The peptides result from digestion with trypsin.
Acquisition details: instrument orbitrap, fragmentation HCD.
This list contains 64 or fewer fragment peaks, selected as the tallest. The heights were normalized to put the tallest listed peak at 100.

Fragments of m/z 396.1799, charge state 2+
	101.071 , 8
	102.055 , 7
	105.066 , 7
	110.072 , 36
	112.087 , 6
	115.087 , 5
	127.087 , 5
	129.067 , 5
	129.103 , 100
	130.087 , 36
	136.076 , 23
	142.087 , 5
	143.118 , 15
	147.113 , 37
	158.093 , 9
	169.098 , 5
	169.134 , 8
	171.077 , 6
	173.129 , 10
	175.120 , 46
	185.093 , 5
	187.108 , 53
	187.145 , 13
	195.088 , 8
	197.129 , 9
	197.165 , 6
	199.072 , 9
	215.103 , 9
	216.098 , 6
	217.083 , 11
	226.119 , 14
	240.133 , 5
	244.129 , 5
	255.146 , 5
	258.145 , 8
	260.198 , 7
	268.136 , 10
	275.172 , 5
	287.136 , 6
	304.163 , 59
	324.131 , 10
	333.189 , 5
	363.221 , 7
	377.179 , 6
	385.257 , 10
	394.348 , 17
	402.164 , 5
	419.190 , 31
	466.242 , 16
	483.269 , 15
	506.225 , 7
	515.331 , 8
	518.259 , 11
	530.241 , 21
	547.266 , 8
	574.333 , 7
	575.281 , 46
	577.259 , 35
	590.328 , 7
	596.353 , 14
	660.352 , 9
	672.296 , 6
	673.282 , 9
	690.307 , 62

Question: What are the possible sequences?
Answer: TN[Deamidated]GVDER [99%]

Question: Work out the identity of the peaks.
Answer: 690.307: y6, 304.163: y2, 175.120: y1, 575.281: y5, 419.190: y3, 518.259: y4, 217.083: b2, 199.072: b2-H2O, 158.093: y1-NH3, 673.282: y6-NH3, 102.055: imm E, 112.087: imm R-NH3, 672.296: y6-H2O, 287.136: y2-NH3, 402.164: y3-NH3

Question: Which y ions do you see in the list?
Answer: y1, y2, y3, y4, y5 and y6.

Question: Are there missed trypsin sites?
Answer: No.